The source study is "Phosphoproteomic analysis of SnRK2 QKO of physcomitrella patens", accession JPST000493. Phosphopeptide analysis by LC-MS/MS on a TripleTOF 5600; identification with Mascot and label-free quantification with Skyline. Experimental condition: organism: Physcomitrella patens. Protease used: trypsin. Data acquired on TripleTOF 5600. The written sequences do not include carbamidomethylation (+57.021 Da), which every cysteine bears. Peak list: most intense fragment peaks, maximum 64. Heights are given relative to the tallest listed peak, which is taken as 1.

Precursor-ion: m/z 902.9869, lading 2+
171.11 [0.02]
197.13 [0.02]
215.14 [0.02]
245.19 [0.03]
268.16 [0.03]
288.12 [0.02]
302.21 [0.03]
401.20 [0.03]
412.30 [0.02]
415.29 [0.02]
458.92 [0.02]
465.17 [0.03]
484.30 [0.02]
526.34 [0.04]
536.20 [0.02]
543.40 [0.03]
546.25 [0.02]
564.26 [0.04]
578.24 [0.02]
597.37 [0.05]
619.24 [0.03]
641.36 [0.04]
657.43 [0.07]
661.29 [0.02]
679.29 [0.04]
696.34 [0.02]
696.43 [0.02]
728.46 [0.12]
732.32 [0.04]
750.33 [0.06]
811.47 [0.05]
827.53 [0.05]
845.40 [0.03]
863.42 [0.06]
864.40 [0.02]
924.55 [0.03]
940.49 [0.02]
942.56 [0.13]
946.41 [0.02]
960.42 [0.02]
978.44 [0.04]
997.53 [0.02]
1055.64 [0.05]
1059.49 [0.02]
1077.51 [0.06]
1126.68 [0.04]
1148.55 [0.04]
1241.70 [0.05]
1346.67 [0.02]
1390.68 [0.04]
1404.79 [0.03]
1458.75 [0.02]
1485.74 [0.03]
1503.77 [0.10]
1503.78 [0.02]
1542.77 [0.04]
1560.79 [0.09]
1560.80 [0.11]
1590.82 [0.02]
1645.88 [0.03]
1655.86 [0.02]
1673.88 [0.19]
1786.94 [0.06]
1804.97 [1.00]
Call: LTADYDALDVANKIGII
Assignment confidence: 0.99
Mods: none | Formula: C81H133N19O27 | Error: -1.4 ppm | Matched intensity: 81% | Order not shown by the fragments: L1-T2, A3-D4
Identified fragments:
1804.97 → precursor
1673.88 → b16
942.56 → y9
728.46 → y7
1503.77 → b14
1560.79 → b15
657.43 → y6
863.42 → b8
1077.51 → b10
750.33 → b7
1241.70 → y12
1055.64 → y10
827.53 → y8
978.44 → b9
1390.68 → b13
1542.77 → b15-H2O
679.29 → b6
1148.55 → b11
1126.68 → y11
732.32 → b7-H2O
564.26 → b5
1645.88 → a16
543.40 → y5
845.40 → b8-H2O
1404.79 → y13
245.19 → y2
268.16 → b3-H2O
401.20 → b4
1485.74 → b14-H2O
924.55 → y9-H2O
302.21 → y3
1655.86 → b16-H2O
1059.49 → b10-H2O
415.29 → y4
661.29 → b6-H2O
171.11 → internal VA
215.14 → b2
546.25 → b5-H2O
288.12 → internal TAD
1590.82 → y15
197.13 → b2-H2O
960.42 → b9-H2O